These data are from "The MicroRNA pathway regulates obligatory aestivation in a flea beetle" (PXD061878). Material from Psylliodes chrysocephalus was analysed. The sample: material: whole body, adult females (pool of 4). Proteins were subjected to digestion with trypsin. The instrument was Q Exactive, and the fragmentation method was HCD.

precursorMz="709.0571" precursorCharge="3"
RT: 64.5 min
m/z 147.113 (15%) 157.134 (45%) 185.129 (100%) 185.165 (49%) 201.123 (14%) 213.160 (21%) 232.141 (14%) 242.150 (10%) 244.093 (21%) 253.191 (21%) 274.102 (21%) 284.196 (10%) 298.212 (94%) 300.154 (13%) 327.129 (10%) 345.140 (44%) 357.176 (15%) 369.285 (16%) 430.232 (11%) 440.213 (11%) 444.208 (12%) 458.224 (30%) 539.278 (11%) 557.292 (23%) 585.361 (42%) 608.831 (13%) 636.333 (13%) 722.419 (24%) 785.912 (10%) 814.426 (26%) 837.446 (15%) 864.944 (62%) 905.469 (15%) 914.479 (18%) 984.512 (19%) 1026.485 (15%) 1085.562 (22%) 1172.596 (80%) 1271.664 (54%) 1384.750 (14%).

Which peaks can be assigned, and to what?
| m/z | ion |
|---|---|
| 147.113 | y1 +K |
| 585.361 | y5 |
| 722.419 | y6 +H |
| 837.446 | y7 +D |
| 984.512 | y8 +F |
| 1085.562 | y9 +T |
| 1172.596 | y10 +S |
| 1271.664 | y11 +V |
| 636.333 | y11(2+) |
| 1384.750 | y12 +I |
| 785.912 | y14(2+) +GE |
| 814.426 | y15(2+) +G |
| 864.944 | y16(2+) +T |
| 914.479 | y17(2+) +V |
| 185.129 | b2 +LA |
| 298.212 | b3 +L |
| 905.469 | y17-H2O(2+) |
| 157.134 | a2 |
| 185.165 | int LV-CO |
| 201.123 | int VT |
| 213.160 | int LV |
| 244.093 | int GGE |
| 284.196 | int ALV |
| 300.154 | int GEI |
| 345.140 | int TGGE |
| 357.176 | int GGEI |

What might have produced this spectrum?
* LALVTGGEIVSTFDHPELVK (very strong)

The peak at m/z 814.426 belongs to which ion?
m/z 814.426, ion y15(2+), the last 15 residues (GGEIVSTFDHPELVK), charge 2+.

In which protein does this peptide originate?
T-complex protein 1 subunit beta (PSYICH_LOCUS1455, A0A9P0G3Q7), residues 322 to 341.

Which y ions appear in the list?
y1, y5, y6, y7, y8, y9, y10, y11, y12, y14, y15, y16 and y17.

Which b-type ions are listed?
b2 and b3.